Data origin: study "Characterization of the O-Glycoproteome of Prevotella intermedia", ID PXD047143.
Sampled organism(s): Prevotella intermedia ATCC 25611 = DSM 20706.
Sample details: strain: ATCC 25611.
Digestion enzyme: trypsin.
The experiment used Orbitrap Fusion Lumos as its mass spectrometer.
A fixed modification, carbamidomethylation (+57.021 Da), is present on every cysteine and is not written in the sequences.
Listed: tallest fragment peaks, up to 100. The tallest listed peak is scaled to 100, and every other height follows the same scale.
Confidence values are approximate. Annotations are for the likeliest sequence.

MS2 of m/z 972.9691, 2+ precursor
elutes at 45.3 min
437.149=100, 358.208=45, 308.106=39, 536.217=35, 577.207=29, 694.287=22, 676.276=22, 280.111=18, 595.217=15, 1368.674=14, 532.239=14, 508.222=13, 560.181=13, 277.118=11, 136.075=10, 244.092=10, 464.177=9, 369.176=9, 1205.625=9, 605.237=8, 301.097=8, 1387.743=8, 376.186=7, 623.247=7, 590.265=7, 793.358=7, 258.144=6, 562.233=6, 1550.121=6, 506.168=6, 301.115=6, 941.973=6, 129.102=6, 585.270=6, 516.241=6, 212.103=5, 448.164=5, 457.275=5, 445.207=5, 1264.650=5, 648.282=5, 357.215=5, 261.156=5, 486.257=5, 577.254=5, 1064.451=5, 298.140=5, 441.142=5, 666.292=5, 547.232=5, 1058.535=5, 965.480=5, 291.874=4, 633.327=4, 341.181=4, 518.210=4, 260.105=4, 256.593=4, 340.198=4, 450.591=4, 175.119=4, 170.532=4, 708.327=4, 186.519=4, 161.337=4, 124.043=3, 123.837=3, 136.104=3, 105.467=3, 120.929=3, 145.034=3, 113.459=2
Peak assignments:
ion	m/z
y2 +NK	261.156
y3 +P	358.208
y4 +V	457.275
y10	1058.535
y11 +F	1205.625
y12 +Y	1368.674
b4	464.177
b5 +I	577.254
y1-H2O	129.102
y3-H2O	340.198
y3-NH3	341.181
imm. Y	136.075
Suggested sequence: YGENIYFNSLEASVPNK, probable
Modifications: none | Calculated mass: 1943.9265 Da | Error: -1.5 ppm | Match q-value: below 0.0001 | Order taken from the database: Y1-N4, N8-S13, N16-K17